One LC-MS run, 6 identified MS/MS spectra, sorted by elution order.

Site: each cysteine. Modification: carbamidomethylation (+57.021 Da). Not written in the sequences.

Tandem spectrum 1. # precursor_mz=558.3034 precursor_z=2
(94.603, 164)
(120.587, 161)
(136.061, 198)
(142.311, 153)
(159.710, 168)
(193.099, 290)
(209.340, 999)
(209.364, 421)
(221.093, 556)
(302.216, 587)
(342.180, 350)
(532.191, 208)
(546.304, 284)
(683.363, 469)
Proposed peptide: GYVLHENKR (90%)
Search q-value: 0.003
Interpreted peaks:
* 193.099 = a2
* 221.093 = b2
* 342.180 = y5^2
* 546.304 = y4
* 683.363 = y5

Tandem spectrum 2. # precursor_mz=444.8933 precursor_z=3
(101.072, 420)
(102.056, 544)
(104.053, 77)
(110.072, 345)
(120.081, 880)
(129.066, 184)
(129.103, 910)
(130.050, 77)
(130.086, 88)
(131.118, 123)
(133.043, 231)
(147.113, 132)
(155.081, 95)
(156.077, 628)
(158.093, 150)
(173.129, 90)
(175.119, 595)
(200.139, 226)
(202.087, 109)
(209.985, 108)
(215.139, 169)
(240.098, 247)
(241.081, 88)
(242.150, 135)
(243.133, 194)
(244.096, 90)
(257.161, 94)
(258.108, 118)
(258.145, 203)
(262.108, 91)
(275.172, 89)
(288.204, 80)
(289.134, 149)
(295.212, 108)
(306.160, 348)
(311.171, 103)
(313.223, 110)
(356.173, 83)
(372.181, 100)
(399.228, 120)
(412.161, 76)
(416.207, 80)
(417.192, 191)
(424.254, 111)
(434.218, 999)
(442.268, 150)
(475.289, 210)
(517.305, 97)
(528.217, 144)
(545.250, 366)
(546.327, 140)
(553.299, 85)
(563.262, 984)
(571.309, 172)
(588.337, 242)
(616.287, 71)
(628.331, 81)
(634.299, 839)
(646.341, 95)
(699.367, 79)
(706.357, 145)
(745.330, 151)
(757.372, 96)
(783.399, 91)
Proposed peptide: AKLEEQAEQMR (99%)
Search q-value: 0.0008
Interpreted peaks:
* 101.072 = Imm-Q
* 102.056 = Imm-E
* 104.053 = Imm-M
* 158.093 = y1-NH3
* 175.119 = y1
* 200.139 = b2
* 215.139 = internal-LE-CO
* 240.098 = internal-EQ-H2O
* 243.133 = internal-LE
* 258.108 = internal-EQ
* 289.134 = y2-NH3
* 295.212 = b3-H2O
* 306.160 = y2
* 313.223 = b3
* 416.207 = y3-H2O
* 417.192 = y3-NH3
* 424.254 = b4-H2O
* 434.218 = y3
* 442.268 = b4
* 545.250 = y4-H2O
* 553.299 = b5-H2O
* 563.262 = y4
* 571.309 = b5
* 616.287 = y5-H2O
* 634.299 = y5
* 699.367 = b6
* 745.330 = y6-NH3

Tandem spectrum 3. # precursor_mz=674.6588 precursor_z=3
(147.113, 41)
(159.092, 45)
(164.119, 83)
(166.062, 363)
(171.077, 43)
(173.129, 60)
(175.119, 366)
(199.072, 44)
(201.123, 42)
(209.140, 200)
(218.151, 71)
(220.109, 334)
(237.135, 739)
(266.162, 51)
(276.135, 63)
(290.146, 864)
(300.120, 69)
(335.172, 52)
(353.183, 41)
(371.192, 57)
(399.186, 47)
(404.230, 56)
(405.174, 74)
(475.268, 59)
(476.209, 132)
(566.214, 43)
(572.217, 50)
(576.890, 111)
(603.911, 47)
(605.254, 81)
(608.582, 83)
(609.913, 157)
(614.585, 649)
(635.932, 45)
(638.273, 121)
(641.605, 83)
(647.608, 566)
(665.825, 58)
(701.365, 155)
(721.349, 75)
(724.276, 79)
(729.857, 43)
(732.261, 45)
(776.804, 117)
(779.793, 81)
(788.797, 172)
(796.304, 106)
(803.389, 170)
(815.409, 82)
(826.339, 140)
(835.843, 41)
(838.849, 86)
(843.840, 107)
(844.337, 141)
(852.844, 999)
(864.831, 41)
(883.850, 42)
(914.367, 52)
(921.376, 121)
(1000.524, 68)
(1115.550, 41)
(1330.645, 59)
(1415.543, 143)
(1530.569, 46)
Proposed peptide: ESTVFQNTDGKNPEAWAK (90%)
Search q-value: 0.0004
Interpreted peaks:
* 147.113 = y1
* 159.092 = Imm-W
* 199.072 = b2-H2O
* 201.123 = y2-NH3
* 218.151 = y2
* 300.120 = b3-H2O
* 399.186 = b4-H2O
* 404.230 = y3
* 475.268 = y4
* 665.825 = y12^2
* 701.365 = y6
* 721.349 = y13-NH3^2
* 729.857 = y13^2
* 803.389 = y14^2
* 815.409 = y7
* 1000.524 = y9
* 1115.550 = y10
* 1330.645 = y12

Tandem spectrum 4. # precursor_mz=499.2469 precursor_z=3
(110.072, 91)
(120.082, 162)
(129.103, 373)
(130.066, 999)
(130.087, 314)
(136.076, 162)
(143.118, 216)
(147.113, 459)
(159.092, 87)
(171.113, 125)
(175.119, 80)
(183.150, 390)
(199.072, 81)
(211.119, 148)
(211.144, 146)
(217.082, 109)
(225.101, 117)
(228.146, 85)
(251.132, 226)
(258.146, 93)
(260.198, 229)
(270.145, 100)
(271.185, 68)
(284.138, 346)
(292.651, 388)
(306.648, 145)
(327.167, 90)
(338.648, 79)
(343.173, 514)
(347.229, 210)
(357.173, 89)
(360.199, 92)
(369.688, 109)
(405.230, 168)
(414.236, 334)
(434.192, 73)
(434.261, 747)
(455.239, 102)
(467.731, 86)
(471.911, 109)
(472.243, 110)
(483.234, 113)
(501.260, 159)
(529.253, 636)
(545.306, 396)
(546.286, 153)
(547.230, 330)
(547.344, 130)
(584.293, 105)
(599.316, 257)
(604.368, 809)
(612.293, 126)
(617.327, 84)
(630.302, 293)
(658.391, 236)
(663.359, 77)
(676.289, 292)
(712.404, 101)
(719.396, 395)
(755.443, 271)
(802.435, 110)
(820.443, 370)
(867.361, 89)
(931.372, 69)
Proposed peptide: ARDWM[Oxidation]TDGISSLK (99%)
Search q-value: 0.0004
Interpreted peaks:
* 129.103 = y1-H2O
* 130.087 = y1-NH3
* 143.118 = internal-GI-CO
* 147.113 = y1
* 159.092 = Imm-W
* 171.113 = internal-GI
* 199.072 = internal-TD-H2O
* 211.119 = b2-NH3
* 217.082 = internal-TD
* 228.146 = b2
* 258.146 = internal-GIS
* 260.198 = y2
* 338.648 = b5^2
* 343.173 = b3
* 347.229 = y3
* 360.199 = y7^2
* 434.261 = y4
* 501.260 = a4
* 529.253 = b4
* 547.344 = y5
* 604.368 = y6
* 612.293 = b5-CH4SO
* 676.289 = b5
* 719.396 = y7
* 802.435 = y8-H2O
* 820.443 = y8
* 931.372 = b8-H2O

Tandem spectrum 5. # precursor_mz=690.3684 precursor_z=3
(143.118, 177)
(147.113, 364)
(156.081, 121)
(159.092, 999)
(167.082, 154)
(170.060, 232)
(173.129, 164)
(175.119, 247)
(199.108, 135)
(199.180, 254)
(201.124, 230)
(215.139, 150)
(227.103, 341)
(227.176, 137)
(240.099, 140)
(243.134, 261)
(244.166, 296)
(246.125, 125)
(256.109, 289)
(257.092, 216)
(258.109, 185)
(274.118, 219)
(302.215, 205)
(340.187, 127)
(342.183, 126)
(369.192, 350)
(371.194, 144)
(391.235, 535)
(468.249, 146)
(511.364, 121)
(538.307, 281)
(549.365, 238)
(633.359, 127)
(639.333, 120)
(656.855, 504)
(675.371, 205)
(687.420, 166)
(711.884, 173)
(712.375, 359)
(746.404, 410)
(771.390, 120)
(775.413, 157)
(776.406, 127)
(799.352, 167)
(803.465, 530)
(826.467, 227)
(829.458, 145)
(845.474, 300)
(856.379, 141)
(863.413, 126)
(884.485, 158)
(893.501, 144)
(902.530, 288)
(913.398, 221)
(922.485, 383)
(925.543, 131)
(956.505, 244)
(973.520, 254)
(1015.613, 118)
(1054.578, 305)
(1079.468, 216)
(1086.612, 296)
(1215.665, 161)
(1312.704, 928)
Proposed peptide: WSLLEQPEIQVAHFPFK (99%)
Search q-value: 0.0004
Interpreted peaks:
* 147.113 = y1
* 159.092 = Imm-W
* 173.129 = internal-SL-CO
* 199.108 = internal-PE-CO
* 199.180 = internal-LL-CO
* 201.124 = internal-SL
* 215.139 = internal-LE-CO
* 227.103 = internal-PE
* 227.176 = internal-LL
* 240.099 = internal-EQ-H2O
* 243.134 = internal-LE
* 246.125 = a2
* 256.109 = b2-H2O
* 258.109 = internal-EQ
* 274.118 = b2
* 340.187 = internal-PEI
* 369.192 = b3-H2O
* 371.194 = internal-LEQ
* 391.235 = y3
* 468.249 = internal-LEQP
* 538.307 = y4
* 656.855 = y11^2
* 675.371 = y5
* 711.884 = y12-H2O^2
* 712.375 = y12-NH3^2
* 746.404 = y6
* 776.406 = y13-H2O^2
* 845.474 = y7
* 956.505 = y8-NH3
* 973.520 = y8
* 1086.612 = y9
* 1215.665 = y10
* 1312.704 = y11

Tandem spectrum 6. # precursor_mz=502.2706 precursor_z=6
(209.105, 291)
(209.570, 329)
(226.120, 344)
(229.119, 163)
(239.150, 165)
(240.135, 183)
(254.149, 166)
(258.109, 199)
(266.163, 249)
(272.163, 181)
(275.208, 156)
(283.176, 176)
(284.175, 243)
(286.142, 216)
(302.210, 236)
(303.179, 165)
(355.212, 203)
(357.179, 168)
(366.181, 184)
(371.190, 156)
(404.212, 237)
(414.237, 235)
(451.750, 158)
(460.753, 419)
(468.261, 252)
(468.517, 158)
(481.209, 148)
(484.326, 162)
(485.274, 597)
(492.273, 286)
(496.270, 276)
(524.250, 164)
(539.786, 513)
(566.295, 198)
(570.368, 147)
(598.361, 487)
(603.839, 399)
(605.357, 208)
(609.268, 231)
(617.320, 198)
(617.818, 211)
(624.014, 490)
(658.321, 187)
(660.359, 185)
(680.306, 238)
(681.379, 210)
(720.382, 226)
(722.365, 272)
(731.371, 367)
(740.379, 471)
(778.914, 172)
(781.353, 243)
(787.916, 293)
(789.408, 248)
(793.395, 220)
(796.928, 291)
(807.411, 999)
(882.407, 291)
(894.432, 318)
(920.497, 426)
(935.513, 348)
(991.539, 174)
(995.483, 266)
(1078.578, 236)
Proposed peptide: KVADALTTAAGHLDDLPGALSALSDLHAHK (99%)
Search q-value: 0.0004
Interpreted peaks:
* 209.105 = internal-HA
* 226.120 = internal-PGA
* 229.119 = internal-LD
* 254.149 = internal-ALS-H2O
* 258.109 = internal-ADA
* 266.163 = y2-H2O
* 272.163 = internal-ALS
* 284.175 = y2
* 286.142 = internal-VAD
* 303.179 = y5^2
* 355.212 = y3
* 357.179 = internal-VADA
* 366.181 = internal-HLD
* 404.212 = y7^2
* 414.237 = b4
* 451.750 = y8-H2O^2
* 460.753 = y8^2
* 481.209 = internal-HLDD
* 485.274 = b5
* 492.273 = y4
* 496.270 = y9^2
* 539.786 = y10^2
* 570.368 = a6
* 598.361 = b6
* 605.357 = y5
* 660.359 = y13^2
* 720.382 = y6
* 731.371 = b15-H2O^2
* 740.379 = b15^2
* 787.916 = b16-H2O^2
* 789.408 = y7-H2O
* 796.928 = b16^2
* 807.411 = y7
* 920.497 = y8
* 991.539 = y9
* 1078.578 = y10

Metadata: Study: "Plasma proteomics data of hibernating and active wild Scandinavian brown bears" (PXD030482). The biological material was derived from Ursus arctos arctos. Plasma proteomics of wild subadult Scandinavian brown bears sampled during hibernation (winter) and in the active state (summer). Paired winter and summer samples from the same bears allow identification of proteins linked to hibernation physiology. Recorded for this sample: material: blood plasma (EDTA); extract: 50K MWCO filter permeate. The sample was digested using trypsin. Instrument and fragmentation method: Q Exactive HF, HCD.